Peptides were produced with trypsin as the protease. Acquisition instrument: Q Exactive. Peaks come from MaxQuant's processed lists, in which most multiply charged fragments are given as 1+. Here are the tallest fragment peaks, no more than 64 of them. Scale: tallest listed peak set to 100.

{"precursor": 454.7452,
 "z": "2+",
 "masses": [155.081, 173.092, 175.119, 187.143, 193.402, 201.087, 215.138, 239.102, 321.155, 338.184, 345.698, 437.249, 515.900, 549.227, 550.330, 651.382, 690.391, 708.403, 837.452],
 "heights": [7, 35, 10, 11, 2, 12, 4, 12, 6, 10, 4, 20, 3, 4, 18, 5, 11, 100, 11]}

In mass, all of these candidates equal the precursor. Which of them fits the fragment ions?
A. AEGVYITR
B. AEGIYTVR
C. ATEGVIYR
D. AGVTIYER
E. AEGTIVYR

AEGTIVYR, listed as E. Looking at matched b and y ions, we get 5 for A, 5 for B, 5 for C, 2 for D and 8 for E.

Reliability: 0.99
Peaks accounted for:
| m/z | ion |
|---|---|
| 708.403 | y6 |
| 173.092 | a2 |
| 437.249 | y3 |
| 550.330 | y4 |
| 201.087 | b2 |
| 187.143 | int(TI-CO) |
| 837.452 | y7 |
| 690.391 | y6-H2O |
| 175.119 | y1 |
| 338.184 | y2 |
| 321.155 | y2-NH3 |
| 651.382 | y5 |
| 215.138 | int(TI) |
| 345.698 | y6-H2O++ |